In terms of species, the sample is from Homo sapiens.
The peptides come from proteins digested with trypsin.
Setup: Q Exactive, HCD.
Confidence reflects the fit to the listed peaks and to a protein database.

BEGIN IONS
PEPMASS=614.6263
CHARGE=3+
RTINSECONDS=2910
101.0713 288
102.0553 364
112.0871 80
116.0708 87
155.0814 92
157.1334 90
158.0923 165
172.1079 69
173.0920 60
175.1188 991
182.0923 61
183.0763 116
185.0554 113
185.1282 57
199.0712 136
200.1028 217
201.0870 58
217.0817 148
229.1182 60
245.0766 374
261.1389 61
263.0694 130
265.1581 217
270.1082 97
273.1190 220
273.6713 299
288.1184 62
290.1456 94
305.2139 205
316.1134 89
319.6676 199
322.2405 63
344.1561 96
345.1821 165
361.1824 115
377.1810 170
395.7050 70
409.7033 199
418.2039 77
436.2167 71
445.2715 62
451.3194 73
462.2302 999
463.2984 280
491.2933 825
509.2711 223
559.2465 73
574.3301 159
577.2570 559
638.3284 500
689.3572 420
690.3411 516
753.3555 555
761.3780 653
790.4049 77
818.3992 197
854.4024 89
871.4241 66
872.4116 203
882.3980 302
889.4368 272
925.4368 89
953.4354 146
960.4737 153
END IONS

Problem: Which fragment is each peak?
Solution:
y1 +R: 175.1188
y2 +D: 290.1456
y3 +A: 361.1824
y4 +T: 462.2302
y5 +D: 577.2570
y6 +L: 690.3411
y7 +A: 761.3780
y8 +Q: 889.4368
y9 +A: 960.4737
b1 +(+304.21)-W: 491.2933
b2 +M(+15.99): 638.3284
b3 +D: 753.3555
b4 +E: 882.3980
b5 +A: 953.4354
y1-17: 158.0923
y2-17: 273.1190
y3-17: 344.1561
y5-18: 559.2465
y8-18: 871.4241
y8-17: 872.4116
y8-18^2+: 436.2167
b2-64: 574.3301
b3-64: 689.3572
b4-64: 818.3992
a1: 463.2984
a4: 854.4024
a5: 925.4368
internal-TA-18: 155.0814
internal-AL-28: 157.1334
internal-AQ-28: 172.1079
internal-TA: 173.0920
internal-EA-18: 183.0763
internal-AL: 185.1282
internal-DT-18: 199.0712
internal-AQ: 200.1028
internal-EA: 201.0870
internal-DT: 217.0817
internal-LD: 229.1182
internal-DE: 245.0766
internal-M(+15.99)D: 263.0694
internal-DTA-18: 270.1082
internal-DTA: 288.1184
internal-DEA: 316.1134
Imm-Q: 101.0713
Imm-E: 102.0553
Imm-R-17: 112.0871
cleaved tag: 305.2139

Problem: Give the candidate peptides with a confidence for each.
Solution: (+304.21)-WM(+15.99)DEAQALDTADR - 99%

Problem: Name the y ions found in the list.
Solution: y1, y2, y3, y4, y5, y6, y7, y8 and y9.

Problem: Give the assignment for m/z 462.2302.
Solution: The signal at m/z 462.2302 corresponds to y4, namely the last 4 residues (TADR), charge 1+.

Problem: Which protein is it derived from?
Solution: N-alpha-acetyltransferase 15, NatA auxiliary subunit (NAA15, Q9BXJ9), residues 430 to 442.